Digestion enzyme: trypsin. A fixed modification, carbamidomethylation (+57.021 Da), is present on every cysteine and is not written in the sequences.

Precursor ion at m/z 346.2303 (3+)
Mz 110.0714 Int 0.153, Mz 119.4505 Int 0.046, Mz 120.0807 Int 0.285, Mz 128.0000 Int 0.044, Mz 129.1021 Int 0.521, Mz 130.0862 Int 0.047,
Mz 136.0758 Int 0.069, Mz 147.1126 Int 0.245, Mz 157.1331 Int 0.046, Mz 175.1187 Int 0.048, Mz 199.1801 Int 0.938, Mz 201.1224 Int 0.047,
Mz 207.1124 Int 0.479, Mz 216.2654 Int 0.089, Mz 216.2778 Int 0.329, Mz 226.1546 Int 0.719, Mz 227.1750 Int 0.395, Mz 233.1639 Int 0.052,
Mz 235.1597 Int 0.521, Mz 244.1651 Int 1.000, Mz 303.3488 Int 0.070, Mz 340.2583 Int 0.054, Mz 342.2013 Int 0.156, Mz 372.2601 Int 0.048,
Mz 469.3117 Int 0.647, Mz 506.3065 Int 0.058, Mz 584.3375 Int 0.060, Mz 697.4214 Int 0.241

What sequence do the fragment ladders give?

The 3+ precursor at m/z 346.2303 corresponds to a neutral mass of 1035.669 Da.

Beginning at water plus a proton (19.018), read the y ions from the C-terminus:
y1 147.1126: +128.0948 = K
y2 244.1651: +97.0525 = P
y3 372.2601: +128.0950 = K
y4 469.3117: +97.0516 = P
y5 584.3375: +115.0258 = D
y6 697.4214: +113.0839 = L/I
Delta mass, final y ion to intact peptide (MH+): 339.25 = an unassigned stretch

The b ladder begins at 1.007 (a proton) and is read from the N-terminus:
b2 227.1750: +226.1677 = perhaps L/I + L/I
b3 340.2583: +113.0833 = L/I

These steps get as far as <gap 226.1677>LLDPKPK, leaving the gaps open. L = Leu or Ile.

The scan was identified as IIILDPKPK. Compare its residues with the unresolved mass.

226.1677: II, 226.168 by calculation
Calculated mass 1035.669 Da; observed 1035.669 Da.

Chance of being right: 99%
Assignments: y1-H2O+ 129.1021; y1-NH3+ 130.0862; y1+ 147.1126; a2+ 199.1801; y2-H2O+ 226.1546; b2+ 227.1750; y4++ 235.1597; y2+ 244.1651; b3+ 340.2583; internal ILD 342.2013; y3+ 372.2601; y4+ 469.3117; y5+ 584.3375; y6+ 697.4214